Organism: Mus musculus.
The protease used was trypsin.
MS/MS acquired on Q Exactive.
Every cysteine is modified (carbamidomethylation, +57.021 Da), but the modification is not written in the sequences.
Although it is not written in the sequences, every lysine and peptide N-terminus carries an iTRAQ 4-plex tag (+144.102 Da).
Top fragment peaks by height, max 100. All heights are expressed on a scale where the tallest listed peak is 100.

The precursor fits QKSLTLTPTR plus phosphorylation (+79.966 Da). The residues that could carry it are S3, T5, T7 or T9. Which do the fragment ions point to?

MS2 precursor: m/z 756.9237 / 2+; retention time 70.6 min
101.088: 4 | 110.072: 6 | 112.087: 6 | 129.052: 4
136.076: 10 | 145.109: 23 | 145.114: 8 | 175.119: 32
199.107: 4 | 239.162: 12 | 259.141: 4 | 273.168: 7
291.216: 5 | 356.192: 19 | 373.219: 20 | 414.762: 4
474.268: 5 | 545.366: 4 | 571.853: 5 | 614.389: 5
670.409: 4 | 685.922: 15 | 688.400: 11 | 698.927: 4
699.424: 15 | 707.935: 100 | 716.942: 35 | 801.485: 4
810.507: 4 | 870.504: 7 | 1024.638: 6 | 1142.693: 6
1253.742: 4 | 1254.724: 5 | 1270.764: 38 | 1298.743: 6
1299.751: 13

S3, not T5, is consistent with y6 at 688.400 and y7 at 801.485. y4 at 474.268, y6 at 688.400 and y7 at 801.485: consistent with S3, not with T7. The modification must be on S3, not on T9, to fit y3 at 373.219, y4 at 474.268 and y6 at 688.400. The modified site is S3, giving QKS(+79.97)LTLTPTR.

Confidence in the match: 0.99
Peak annotations:
m/z 707.935: precursor-H3PO4^2
m/z 175.119: y1
m/z 145.109: cleaved tag
m/z 373.219: y3
m/z 356.192: y3-NH3
m/z 688.400: y6
m/z 870.504: y8-H3PO4
m/z 273.168: b1
m/z 112.087: imm R-NH3
m/z 1142.693: y9-H3PO4
m/z 614.389: b3-H3PO4
m/z 571.853: y9-H3PO4^2
m/z 474.268: y4
m/z 801.485: y7
m/z 414.762: b5-H3PO4^2
m/z 199.107: internal TP
m/z 259.141: y2-NH3
m/z 545.366: b2